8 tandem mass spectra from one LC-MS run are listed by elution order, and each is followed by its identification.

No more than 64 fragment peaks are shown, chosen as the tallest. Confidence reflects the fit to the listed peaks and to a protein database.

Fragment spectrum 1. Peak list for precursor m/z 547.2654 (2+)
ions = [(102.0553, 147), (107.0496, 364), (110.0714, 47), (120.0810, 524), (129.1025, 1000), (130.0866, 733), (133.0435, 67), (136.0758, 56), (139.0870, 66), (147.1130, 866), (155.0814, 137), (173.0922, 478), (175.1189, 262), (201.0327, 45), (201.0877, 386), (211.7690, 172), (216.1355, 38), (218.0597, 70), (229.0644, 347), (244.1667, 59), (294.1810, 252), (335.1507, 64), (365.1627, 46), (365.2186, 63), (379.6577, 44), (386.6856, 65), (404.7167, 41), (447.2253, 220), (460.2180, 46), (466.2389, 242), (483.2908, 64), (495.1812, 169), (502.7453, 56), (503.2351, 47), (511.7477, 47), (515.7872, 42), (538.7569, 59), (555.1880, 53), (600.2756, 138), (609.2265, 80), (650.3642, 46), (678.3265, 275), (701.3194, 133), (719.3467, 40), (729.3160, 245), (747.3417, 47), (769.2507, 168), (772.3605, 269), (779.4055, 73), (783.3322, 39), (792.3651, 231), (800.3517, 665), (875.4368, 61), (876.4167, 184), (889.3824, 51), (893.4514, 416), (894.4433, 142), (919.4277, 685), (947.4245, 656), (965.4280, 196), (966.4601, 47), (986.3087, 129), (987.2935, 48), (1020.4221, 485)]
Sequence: AENEREAFK
Reliability: 99%
Other possibilities: none
What each peak is:
102.0553  Imm-E
120.0810  Imm-F
129.1025  y1-H2O
130.0866  y1-NH3
147.1130  y1
173.0922  a2
201.0877  b2
294.1810  y2
365.1627  b6++
365.2186  y3
447.2253  y7++
502.7453  y8-H2O++
503.2351  y8-NH3++
511.7477  y8++
538.7569  p-NH3++
600.2756  b5
650.3642  y5
701.3194  a6
729.3160  b6
772.3605  a7
779.4055  y6
783.3322  b7-NH3
800.3517  b7
875.4368  y7-H2O
876.4167  y7-NH3
893.4514  y7
919.4277  a8
947.4245  b8

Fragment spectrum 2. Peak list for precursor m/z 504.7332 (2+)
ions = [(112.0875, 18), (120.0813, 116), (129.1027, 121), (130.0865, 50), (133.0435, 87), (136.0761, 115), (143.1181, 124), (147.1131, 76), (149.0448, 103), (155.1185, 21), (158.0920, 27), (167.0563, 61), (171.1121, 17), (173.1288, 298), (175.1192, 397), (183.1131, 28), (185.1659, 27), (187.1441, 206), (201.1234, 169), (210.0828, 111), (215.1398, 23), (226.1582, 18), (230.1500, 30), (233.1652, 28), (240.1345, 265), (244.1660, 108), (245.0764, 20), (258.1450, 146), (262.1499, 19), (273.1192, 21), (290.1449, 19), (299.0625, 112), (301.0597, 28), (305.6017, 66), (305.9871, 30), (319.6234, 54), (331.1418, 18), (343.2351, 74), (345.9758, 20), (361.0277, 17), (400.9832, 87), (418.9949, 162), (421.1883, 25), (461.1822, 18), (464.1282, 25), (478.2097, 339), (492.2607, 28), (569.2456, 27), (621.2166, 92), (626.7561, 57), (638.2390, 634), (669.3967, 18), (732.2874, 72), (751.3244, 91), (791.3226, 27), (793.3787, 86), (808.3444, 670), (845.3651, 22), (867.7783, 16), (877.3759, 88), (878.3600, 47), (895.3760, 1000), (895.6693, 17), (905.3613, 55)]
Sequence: ISGLC(+57.02)GMDR
Reliability: 99%
Other possibilities: none
What each peak is:
112.0875  Imm-R-NH3
133.0435  Imm-C(cam)
143.1181  internal GL-CO
158.0920  y1-NH3
171.1121  internal GL
173.1288  a2
175.1192  y1
183.1131  b2-H2O
201.1234  b2
230.1500  a3
240.1345  b3-H2O
258.1450  b3
273.1192  y2-NH3
290.1449  y2
319.6234  y5++
331.1418  internal GLC(+57.02)
421.1883  y3
461.1822  y4-NH3
464.1282  internal C(+57.02)GMD
478.2097  y4
621.2166  y5-NH3
638.2390  y5
751.3244  y6
791.3226  y7-NH3
808.3444  y7
895.3760  y8

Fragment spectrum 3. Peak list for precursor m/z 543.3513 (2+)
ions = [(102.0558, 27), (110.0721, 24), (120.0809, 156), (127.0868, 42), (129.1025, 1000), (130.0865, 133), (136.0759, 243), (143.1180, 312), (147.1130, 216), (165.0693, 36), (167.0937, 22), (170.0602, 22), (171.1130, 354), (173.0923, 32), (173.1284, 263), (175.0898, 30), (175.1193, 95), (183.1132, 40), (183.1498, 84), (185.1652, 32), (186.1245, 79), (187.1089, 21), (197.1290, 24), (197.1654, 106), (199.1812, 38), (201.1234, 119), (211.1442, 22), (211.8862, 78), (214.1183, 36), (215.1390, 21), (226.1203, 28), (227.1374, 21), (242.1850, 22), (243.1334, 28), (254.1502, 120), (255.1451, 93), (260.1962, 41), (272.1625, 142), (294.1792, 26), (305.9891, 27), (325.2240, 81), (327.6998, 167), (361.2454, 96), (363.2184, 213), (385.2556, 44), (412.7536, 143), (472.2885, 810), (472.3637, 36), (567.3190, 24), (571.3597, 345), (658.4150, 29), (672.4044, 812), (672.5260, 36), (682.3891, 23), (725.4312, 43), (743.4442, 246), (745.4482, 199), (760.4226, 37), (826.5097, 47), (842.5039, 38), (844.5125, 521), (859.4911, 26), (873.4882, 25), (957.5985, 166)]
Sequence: KIVSSPITIK
Reliability: 99%
Other possibilities: none
What each peak is:
129.1025  y1-H2O
130.0865  y1-NH3
147.1130  y1
242.1850  b2
260.1962  y2
361.2454  y3
658.4150  y6
745.4482  y7
826.5097  b8
844.5125  y8
957.5985  y9

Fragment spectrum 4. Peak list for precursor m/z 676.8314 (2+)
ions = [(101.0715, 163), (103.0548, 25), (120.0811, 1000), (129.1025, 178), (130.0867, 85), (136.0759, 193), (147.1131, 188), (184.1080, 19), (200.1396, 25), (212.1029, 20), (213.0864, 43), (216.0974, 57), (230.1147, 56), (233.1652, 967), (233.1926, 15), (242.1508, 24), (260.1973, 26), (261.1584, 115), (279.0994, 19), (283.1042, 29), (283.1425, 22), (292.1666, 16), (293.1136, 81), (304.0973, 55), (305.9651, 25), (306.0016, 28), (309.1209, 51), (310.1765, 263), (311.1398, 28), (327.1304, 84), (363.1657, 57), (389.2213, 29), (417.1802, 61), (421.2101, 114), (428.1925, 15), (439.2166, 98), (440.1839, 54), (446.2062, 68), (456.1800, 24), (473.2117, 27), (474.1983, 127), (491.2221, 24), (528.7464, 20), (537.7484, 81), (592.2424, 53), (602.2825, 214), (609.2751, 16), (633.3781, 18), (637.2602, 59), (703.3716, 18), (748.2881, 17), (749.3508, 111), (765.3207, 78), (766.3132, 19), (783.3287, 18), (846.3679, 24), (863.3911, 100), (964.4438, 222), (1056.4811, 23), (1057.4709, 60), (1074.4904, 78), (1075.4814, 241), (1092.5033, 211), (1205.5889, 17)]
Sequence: FIQTNFYEYK
Reliability: 99%
Other possibilities: none
What each peak is:
101.0715  Imm-Q
120.0811  Imm-F
129.1025  y1-H2O
130.0867  y1-NH3
136.0759  Imm-Y
147.1131  y1
212.1029  internal QT-H2O
216.0974  internal TN
230.1147  internal QT
233.1652  a2
242.1508  internal IQ
261.1584  b2
283.1425  internal FY-CO
292.1666  y2-H2O
293.1136  internal YE
310.1765  y2
311.1398  internal FY
363.1657  internal TNF
389.2213  b3
421.2101  y3-H2O
439.2166  y3
440.1839  internal FYE
456.1800  internal YEY
491.2221  internal QTNF
537.7484  y8-H2O++
602.2825  y4
749.3508  y5
846.3679  y6-NH3
863.3911  y6
964.4438  y7
1074.4904  y8-H2O
1075.4814  y8-NH3
1092.5033  y8
1205.5889  y9

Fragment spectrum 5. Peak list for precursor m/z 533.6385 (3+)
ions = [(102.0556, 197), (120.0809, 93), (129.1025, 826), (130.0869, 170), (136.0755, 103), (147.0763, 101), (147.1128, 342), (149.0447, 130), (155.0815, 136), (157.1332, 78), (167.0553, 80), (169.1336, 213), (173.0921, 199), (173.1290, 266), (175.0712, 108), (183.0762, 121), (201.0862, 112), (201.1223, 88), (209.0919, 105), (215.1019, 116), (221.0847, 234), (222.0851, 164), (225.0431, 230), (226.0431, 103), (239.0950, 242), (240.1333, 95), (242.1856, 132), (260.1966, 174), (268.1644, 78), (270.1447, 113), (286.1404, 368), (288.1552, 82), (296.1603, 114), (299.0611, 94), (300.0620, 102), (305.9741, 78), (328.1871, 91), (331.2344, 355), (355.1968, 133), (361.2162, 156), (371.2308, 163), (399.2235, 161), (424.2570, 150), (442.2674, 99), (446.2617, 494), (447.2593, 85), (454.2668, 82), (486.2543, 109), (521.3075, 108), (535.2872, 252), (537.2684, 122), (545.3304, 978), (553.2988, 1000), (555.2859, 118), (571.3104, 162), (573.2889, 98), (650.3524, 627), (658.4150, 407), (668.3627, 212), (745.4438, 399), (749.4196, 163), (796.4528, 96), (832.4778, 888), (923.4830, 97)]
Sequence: EALKEPVSSIVDAIK
Reliability: 99%
Other possibilities: none
What each peak is:
102.0556  a1
129.1025  y1-H2O
130.0869  y1-NH3
147.0763  internal SS-CO
147.1128  y1
173.0921  a2
173.1290  internal SI-CO
175.0712  internal SS
183.0762  b2-H2O
201.0862  b2
201.1223  internal SI
215.1019  internal VD
242.1856  y2-H2O
260.1966  y2
270.1447  internal SSI-H2O
286.1404  internal VDA
288.1552  internal SSI
296.1603  b3-H2O
328.1871  internal IVD
331.2344  y3
355.1968  internal KEP
371.2308  internal LKE
399.2235  internal IVDA
424.2570  b4-H2O
442.2674  b4
446.2617  y4
454.2668  internal KEPV
545.3304  y5
553.2988  b5-H2O
571.3104  b5
650.3524  b6-H2O
658.4150  y6
668.3627  b6
745.4438  y7
749.4196  b7-H2O
832.4778  y8
923.4830  b9-H2O

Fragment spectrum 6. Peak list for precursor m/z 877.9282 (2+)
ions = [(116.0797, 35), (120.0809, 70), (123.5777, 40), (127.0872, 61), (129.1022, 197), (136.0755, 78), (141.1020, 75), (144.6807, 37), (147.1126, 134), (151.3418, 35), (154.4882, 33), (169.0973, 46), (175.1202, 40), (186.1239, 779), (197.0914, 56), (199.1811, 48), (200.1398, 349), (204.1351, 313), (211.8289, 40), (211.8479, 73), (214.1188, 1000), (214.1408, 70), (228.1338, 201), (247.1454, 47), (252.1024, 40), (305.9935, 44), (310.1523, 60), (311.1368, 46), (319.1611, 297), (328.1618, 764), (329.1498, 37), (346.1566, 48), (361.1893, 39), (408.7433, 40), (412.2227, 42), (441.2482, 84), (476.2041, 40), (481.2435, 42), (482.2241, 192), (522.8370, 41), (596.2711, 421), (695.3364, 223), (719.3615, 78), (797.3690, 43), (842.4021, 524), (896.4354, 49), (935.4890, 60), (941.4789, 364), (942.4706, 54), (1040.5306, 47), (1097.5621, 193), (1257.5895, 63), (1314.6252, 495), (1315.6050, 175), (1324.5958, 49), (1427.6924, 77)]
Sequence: NVNIGC(+57.02)GVVFVNYDGK
Reliability: 99%
Other possibilities: none
What each peak is:
120.0809  Imm-F
129.1022  y1-H2O
136.0755  Imm-Y
147.1126  y1
186.1239  a2
197.0914  b2-NH3
200.1398  internal NI-CO
204.1351  y2
214.1188  b2
228.1338  internal NI
247.1454  internal VF
310.1523  b3-H2O
311.1368  b3-NH3
319.1611  y3
328.1618  b3
361.1893  internal FVN
441.2482  b4
481.2435  b5-NH3
482.2241  y4
596.2711  y5
695.3364  y6
797.3690  b8-NH3
842.4021  y7
896.4354  b9-NH3
941.4789  y8
1040.5306  y9
1097.5621  y10
1257.5895  y11
1314.6252  y12
1427.6924  y13

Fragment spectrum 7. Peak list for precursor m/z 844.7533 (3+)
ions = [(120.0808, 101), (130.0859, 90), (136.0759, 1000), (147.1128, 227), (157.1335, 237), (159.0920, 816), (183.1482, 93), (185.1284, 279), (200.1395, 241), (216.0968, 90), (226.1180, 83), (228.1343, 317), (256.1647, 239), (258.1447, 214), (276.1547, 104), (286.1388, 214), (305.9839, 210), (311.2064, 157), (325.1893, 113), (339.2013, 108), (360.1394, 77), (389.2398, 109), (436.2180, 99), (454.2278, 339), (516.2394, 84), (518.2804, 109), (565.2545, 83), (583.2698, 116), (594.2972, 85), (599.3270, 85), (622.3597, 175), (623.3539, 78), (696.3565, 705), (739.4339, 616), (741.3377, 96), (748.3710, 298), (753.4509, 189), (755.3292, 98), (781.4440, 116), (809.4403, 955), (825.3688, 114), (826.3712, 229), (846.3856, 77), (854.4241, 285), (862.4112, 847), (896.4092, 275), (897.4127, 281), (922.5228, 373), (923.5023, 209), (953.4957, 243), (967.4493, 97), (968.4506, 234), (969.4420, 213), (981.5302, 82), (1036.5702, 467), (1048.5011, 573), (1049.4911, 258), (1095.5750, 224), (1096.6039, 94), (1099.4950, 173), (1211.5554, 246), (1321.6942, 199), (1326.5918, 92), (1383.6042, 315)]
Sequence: LPGALDEIINLGDYWNTEELEK
Reliability: 95%
Other possibilities: none
What each peak is:
130.0859  y1-NH3
136.0759  Imm-Y
147.1128  y1
157.1335  internal AL-CO
159.0920  Imm-W
183.1482  a2
185.1284  internal AL
200.1395  internal IN-CO
216.0968  internal NT
226.1180  internal PGA
228.1343  internal IN
258.1447  y2-H2O
276.1547  y2
286.1388  internal LGD
311.2064  a4
339.2013  b4
360.1394  internal TEE
389.2398  y3
454.2278  internal PGALD
516.2394  y8-NH3++
518.2804  y4
583.2698  internal PGALDE
696.3565  b7
748.3710  y6
781.4440  a8
809.4403  b8
862.4112  y7
922.5228  b9
1036.5702  b10
1048.5011  y8
1211.5554  y9
1321.6942  b13
1326.5918  y10
1383.6042  y11

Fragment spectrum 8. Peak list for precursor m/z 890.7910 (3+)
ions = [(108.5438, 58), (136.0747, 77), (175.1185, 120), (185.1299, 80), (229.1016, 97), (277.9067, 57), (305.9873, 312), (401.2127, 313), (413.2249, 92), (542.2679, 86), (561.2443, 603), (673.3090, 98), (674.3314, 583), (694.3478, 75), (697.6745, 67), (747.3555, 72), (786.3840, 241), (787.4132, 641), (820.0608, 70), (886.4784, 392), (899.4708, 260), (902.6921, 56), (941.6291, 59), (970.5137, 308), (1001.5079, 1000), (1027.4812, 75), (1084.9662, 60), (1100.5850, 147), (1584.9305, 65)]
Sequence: LAPMLAEMLISQGNTVDVIIC(+57.02)PER
Reliability: 90%
Other possibilities: none
What each peak is:
175.1185  y1
185.1299  b2
229.1016  internal PM
401.2127  y3
413.2249  b4
542.2679  internal PMLAE
561.2443  y4
673.3090  internal PMLAEM
674.3314  y5
787.4132  y6
886.4784  y7
970.5137  b9
1001.5079  y8
1100.5850  y9

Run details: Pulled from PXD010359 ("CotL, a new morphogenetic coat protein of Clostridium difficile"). The sample was obtained from Clostridioides difficile 630. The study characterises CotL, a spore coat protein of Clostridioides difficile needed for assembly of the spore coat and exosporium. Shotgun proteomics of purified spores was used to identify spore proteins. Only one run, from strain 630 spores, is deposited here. Conditions of this sample: strain: 630; material: spores; extract: total spore proteins, urea 8 M. Protease used: trypsin. The instrument was Q Exactive HF, and the fragmentation method was HCD.